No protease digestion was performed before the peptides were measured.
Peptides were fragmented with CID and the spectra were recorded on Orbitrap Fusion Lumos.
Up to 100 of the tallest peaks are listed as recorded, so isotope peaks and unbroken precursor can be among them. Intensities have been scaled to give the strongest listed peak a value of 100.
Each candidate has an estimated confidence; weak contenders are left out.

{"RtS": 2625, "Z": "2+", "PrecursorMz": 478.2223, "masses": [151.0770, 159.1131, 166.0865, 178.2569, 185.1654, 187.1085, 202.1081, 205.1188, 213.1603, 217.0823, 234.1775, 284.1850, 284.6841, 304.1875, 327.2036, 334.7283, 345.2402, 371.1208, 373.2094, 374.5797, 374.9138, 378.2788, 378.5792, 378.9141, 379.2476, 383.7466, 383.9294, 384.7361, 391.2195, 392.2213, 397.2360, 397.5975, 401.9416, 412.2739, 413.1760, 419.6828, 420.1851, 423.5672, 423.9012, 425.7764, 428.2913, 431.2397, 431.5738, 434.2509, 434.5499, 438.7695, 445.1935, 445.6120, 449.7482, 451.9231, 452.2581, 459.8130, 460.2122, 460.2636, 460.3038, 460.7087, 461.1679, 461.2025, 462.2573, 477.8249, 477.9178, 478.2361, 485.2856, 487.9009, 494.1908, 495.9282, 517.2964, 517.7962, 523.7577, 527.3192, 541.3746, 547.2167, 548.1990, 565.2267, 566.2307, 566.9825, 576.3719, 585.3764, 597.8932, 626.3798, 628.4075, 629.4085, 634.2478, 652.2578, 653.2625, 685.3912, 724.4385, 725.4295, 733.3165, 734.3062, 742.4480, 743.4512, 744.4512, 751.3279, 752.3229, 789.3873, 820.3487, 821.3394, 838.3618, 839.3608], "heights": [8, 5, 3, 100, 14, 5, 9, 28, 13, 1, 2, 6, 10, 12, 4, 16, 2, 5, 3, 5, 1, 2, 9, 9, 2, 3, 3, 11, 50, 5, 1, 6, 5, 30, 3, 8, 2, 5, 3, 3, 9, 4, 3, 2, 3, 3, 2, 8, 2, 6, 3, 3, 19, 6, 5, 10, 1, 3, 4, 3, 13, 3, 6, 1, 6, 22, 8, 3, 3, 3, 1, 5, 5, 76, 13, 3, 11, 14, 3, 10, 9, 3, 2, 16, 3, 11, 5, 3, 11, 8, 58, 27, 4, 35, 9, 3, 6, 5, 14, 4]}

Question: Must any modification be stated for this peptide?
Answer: None.

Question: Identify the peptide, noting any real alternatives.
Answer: TDYNASVSV
Estimated probability: 99%

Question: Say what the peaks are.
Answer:
mz,ion
187.1085,y2-H2O
205.1188,y2
217.0823,b2
304.1875,y3
373.2094,y4-H2O
391.2195,y4
392.2213,y4 isotope
462.2573,y5
494.1908,b4
547.2167,b5-H2O
548.1990,b5-NH3
565.2267,b5
566.2307,b5 isotope
634.2478,b6-H2O
652.2578,b6
653.2625,b6 isotope
733.3165,b7-H2O
734.3062,b7-NH3
751.3279,b7
820.3487,b8-H2O
821.3394,b8-NH3
838.3618,b8
839.3608,b8 isotope

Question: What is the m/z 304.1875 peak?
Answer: The identity of the m/z 304.1875 peak is y3: the last 3 residues (VSV), charge 1+.